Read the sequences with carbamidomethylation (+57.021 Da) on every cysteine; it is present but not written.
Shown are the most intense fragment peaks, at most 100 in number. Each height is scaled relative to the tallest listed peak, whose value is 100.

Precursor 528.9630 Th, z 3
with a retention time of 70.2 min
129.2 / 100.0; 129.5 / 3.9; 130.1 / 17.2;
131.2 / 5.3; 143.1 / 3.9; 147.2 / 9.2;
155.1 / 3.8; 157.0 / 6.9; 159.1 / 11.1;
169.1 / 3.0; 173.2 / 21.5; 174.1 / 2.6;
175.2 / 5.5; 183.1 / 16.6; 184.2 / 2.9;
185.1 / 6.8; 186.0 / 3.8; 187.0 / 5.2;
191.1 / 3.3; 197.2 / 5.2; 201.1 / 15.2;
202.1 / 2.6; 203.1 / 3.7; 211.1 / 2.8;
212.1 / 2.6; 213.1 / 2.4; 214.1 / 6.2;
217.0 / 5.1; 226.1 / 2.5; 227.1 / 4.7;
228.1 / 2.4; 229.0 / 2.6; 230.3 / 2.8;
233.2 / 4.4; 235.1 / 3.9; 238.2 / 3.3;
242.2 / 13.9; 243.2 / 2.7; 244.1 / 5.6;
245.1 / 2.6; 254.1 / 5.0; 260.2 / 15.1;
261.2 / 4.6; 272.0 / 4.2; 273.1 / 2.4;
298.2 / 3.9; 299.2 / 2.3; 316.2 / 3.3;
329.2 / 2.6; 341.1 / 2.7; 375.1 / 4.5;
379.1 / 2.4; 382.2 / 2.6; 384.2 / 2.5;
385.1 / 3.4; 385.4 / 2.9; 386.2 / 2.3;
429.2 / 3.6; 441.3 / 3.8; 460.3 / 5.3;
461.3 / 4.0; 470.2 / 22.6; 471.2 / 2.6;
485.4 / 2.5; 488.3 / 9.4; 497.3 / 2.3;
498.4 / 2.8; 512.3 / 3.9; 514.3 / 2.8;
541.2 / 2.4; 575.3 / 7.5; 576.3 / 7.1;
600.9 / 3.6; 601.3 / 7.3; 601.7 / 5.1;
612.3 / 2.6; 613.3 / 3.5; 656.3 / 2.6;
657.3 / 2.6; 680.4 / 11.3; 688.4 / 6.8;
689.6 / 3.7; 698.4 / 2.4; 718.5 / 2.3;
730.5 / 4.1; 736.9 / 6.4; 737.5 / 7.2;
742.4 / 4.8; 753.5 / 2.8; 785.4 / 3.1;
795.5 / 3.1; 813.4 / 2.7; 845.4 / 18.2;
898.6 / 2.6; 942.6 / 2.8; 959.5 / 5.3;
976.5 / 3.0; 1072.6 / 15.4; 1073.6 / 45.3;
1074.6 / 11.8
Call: LSALKPSAEIDAELK
How sure: confident, 99%
Modified residues: none
Chemical formula: C70H121N17O24
Error: -6.2 ppm
Explained intensity: 37%
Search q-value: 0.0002
Peak labels:
ion	m/z
y1-H2O	129.2
y1	147.2
a2	173.2
b2-H2O	183.1
b2	201.1
y2-H2O	242.2
y2	260.2
y4	460.3
y9(2+)	488.3
y5	575.3
b7-NH3	680.4
y6	688.4
y6+i	689.6
y10	1072.6

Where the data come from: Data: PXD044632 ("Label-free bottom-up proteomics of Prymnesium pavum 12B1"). Source species: Prymnesium parvum. Conditions of this sample: strain: 12B1; material: lyophilized cell pellet; extract: tryptic peptides (urea/SDS lysate). Proteins were subjected to digestion with trypsin. The instrument in this experiment was Orbitrap Fusion; ions were fragmented by HCD. Fragment tolerance: 0.5 m/z.